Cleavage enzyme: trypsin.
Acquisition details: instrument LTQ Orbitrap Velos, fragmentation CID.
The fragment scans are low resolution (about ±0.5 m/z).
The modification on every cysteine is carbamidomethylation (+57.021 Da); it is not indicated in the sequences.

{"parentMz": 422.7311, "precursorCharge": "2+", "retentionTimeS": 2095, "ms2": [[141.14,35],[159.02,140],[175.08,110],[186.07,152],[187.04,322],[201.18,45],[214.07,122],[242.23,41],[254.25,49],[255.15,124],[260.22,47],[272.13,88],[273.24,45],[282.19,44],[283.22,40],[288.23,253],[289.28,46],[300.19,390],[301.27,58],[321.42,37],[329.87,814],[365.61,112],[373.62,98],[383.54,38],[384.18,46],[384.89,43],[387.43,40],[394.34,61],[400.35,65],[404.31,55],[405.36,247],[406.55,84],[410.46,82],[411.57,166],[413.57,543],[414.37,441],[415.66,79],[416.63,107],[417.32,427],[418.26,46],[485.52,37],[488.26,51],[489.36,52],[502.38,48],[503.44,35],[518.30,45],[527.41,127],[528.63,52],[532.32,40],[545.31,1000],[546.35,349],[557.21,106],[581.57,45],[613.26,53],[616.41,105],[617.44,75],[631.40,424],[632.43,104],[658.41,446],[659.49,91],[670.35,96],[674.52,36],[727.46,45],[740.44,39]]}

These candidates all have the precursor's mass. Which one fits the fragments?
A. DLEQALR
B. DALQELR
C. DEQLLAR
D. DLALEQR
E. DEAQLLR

Answer: B, DALQELR. Per candidate, the matched b and y ions number 6 for A, 12 for B, 4 for C, 8 for D and 5 for E.

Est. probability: 99%
Ions assigned: 159.02 (a2); 175.08 (y1); 187.04 (b2); 272.13 (a3); 282.19 (b3-18); 288.23 (y2); 300.19 (b3); 329.87 (y5^2); 413.57 (parent-18^2); 417.32 (y3); 418.26 (y3+i); 545.31 (y4); 546.35 (y4+i); 557.21 (b5); 658.41 (y5); 659.49 (y5+i); 670.35 (b6)